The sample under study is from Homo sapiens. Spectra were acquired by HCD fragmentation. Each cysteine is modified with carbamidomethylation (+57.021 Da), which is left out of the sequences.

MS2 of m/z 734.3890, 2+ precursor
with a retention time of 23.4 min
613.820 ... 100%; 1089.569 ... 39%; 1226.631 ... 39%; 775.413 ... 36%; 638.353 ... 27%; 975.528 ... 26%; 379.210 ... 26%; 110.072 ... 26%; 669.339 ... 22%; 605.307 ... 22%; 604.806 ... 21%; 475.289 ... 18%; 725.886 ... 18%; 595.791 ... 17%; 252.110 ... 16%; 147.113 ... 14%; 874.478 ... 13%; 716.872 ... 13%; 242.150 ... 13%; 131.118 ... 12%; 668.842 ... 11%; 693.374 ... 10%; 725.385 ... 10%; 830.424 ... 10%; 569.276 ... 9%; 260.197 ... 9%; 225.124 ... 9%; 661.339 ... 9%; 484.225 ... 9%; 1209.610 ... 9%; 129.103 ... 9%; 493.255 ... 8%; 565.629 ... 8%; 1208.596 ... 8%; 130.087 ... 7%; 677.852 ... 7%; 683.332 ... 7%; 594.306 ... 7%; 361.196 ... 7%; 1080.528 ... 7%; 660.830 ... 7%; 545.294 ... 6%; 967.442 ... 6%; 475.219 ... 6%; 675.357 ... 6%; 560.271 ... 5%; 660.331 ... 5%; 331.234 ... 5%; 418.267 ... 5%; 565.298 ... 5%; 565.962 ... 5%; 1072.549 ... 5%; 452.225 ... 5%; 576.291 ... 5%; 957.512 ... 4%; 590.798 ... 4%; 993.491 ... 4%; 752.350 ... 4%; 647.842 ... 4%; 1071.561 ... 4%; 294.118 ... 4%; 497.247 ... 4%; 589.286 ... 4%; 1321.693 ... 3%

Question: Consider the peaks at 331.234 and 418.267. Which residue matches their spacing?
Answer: Here the gap is 87.033, a match for serine (S) with its residue mass of 87.032.

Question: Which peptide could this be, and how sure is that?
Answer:
#1 IQHNTVHYGSALK - confident

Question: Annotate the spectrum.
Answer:
613.820  y11(2+)
1089.569  y10
1226.631  y11
775.413  y7
638.353  y6
975.528  y9
379.210  b3
110.072  imm H
669.339  y12-17(2+)
605.307  y11-17(2+)
604.806  y11-18(2+)
475.289  y5
725.886  precursor-17(2+)
595.791  b11-18(2+)
252.110  internal HN
147.113  y1
874.478  y8
242.150  b2
668.842  y12-18(2+)
693.374  b6
725.385  precursor-18(2+)
830.424  b7
569.276  b10(2+)
260.197  y2
225.124  b2-17
661.339  b12(2+)
1209.610  y11-17
129.103  y1-18
493.255  b4
1208.596  b11
130.087  y1-17
677.852  y12(2+)
594.306  b5
361.196  b3-18
545.294  y10(2+)
675.357  b6-18
560.271  b10-18(2+)
331.234  y3
418.267  y4
1072.549  y10-17
452.225  internal HNTV
576.291  b5-18
957.512  y9-18
993.491  b8
1071.561  y10-18
497.247  b8(2+)

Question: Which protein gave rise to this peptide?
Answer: Carbohydrate sulfotransferase 8 (CHST8, Q9H2A9), residues 222 to 234.

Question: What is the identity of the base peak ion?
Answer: The peak at m/z 613.820 is assigned to y11(2+), which represents the last 11 residues (HNTVHYGSALK), charge 2+.

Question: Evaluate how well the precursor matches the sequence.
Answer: Calc. m/z 734.3888, error +0.3 ppm.

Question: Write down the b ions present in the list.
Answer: b2, b3, b4, b5, b6, b7, b8, b10, b11 and b12.